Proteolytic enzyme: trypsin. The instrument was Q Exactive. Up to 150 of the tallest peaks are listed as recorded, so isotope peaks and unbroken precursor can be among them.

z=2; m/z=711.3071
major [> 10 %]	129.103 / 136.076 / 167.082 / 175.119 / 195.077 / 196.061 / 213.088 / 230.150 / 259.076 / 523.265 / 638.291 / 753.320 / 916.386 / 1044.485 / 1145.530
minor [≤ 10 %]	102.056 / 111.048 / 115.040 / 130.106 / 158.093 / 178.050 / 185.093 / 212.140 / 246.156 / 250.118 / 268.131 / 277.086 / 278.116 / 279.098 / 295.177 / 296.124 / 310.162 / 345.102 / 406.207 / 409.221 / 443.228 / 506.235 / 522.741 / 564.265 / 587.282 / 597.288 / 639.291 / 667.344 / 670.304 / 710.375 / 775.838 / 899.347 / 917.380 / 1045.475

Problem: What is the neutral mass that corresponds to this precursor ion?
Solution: M = (m/z − 1.00728) × 2 = 1420.600 Da.

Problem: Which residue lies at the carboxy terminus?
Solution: Arginine [R].

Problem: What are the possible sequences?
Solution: EM(ox)TKYDDNYAR (0.99)

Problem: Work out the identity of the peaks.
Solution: 175.119: y1 +R, 246.156: y2 +A, 409.221: y3 +Y, 523.265: y4 +N, 638.291: y5 +D, 753.320: y6 +D, 916.386: y7 +Y, 1044.485: y8 +K, 522.741: y8++, 1145.530: y9 +T, 277.086: b2 +EM(ox), 506.235: b4 +TK, 899.347: b7 +YDD, 158.093: y1-NH3, 564.265: y9-H2O++, 213.088: b2-CH4SO, 259.076: b2-H2O, 102.056: a1, 212.140: internal-TK-H2O, 230.150: internal-TK, 250.118: internal-NY-CO, 278.116: internal-NY, 279.098: internal-YD, 136.076: immonium Y, 639.291: y5 iso1

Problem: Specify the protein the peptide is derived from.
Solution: Extracellular solute-binding protein (HMPREF9195_01649, A0AA87TEN7, Treponema medium), residues 427 to 437.